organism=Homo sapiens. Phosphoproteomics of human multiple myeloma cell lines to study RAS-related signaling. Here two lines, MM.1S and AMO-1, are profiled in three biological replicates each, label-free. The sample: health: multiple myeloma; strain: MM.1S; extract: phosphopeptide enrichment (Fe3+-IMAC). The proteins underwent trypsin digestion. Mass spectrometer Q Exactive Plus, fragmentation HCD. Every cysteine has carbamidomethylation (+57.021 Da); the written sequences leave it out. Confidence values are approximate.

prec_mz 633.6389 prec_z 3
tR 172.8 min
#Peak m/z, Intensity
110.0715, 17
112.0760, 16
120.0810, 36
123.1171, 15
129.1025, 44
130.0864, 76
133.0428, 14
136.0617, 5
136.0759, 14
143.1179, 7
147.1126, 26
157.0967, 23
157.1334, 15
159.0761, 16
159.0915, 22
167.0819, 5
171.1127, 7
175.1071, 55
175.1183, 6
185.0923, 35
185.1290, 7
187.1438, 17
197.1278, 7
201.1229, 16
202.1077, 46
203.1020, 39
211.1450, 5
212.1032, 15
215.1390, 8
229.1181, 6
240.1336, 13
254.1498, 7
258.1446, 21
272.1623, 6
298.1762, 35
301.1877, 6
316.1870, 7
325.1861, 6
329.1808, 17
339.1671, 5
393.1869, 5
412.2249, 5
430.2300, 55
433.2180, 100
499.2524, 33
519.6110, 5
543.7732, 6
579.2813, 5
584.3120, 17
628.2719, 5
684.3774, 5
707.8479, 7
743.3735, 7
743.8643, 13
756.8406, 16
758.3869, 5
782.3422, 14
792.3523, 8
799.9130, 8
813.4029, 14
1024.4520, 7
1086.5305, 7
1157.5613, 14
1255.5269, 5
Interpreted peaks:
147.11	y1
430.23	y4
782.34	y7
1255.53	y11
628.27	y11^2
756.84	y14^2
792.35	y15^2
203.10	b2
316.19	b3
129.10	y1-H2O
130.09	y1-NH3
258.14	y2-H2O
412.22	y4-H2O
499.25	y5-H3PO4
813.40	y8-H3PO4
1086.53	y10-H3PO4
543.77	y10-H3PO4^2
1157.56	y11-H3PO4
579.28	y11-H3PO4^2
707.85	y14-H3PO4^2
743.37	y15-H3PO4^2
799.91	y16-H3PO4^2
185.09	b2-H2O
298.18	b3-H2O
175.11	a2
143.12	internal AV-CO
157.13	internal LA-CO
159.08	internal AS
171.11	internal AV
185.13	internal LA
187.14	internal TL-CO
197.13	internal TL-H2O
215.14	internal TL
254.15	internal LAS-H2O
272.16	internal LAS
329.18	internal ASAV
133.04	Imm-C(cam)
Rank 1: TTLASAVACLEGKS[+79.9663]PGEK
Conf.: firm, 99%
Modified residues: phosphorylation on S14 | Share of listed intensity explained: 61% | Organism: Homo sapiens | Order not shown by the fragments: S5-V7, A8-E11, G12-S14, P15-E17